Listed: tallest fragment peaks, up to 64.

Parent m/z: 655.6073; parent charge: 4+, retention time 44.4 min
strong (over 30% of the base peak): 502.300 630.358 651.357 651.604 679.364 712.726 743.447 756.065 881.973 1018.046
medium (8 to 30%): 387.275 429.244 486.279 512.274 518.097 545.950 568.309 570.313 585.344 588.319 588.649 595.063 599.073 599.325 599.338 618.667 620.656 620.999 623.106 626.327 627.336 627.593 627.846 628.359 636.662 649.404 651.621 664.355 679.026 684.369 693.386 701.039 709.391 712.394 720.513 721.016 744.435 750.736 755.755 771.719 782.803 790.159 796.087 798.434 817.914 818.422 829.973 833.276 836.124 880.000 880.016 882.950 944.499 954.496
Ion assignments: 387.275 is y3 +LVR | 502.300 is y4 +D | 630.358 is y5 +Q | 743.447 is y6 +L | 512.274 is y12³⁺ | 1018.046 is y17²⁺ | 679.026 is y17³⁺ | 798.434 is y20³⁺ +KMV | 599.073 is y20⁴⁺ | 836.124 is y21³⁺ +L | 486.279 is b4 | 585.344 is b5 +V | 429.244 is b8²⁺ +KGS | 817.914 is b14²⁺ | 881.973 is b15²⁺ +K | 588.319 is b15³⁺ | 626.327 is b16³⁺ +N | 568.309 is b5-NH3 | 651.357 is precursor-NH3⁴⁺ | 588.649 is b15³⁺ iso1 | 599.325 is y20⁴⁺ iso1 | 651.604 is precursor-NH3⁴⁺ iso1
Match: (ac)-ALKMVKGSIDRMFDKNLQDLVR, 0.99
Modifications: acetylation on the N-terminus
Molecular formula: C114H195N33O33S2
Theoretical neutral mass: 2618.4036 Da
Cleavages seen: 12 of 21
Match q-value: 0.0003
Source protein: AP-3 complex subunit delta-1 (Ap3d1, O54774)
Residues: 2-23
Observed mass: 2618.400 Da
Order taken from the database: K3-M4, K6-S8, I9-D10, R11-D14, L20-R22

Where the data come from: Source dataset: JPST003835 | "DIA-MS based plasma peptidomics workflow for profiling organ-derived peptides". This sample is of Mus musculus origin. The workflow contained no protease digestion step. Spectra were acquired on timsTOF HT.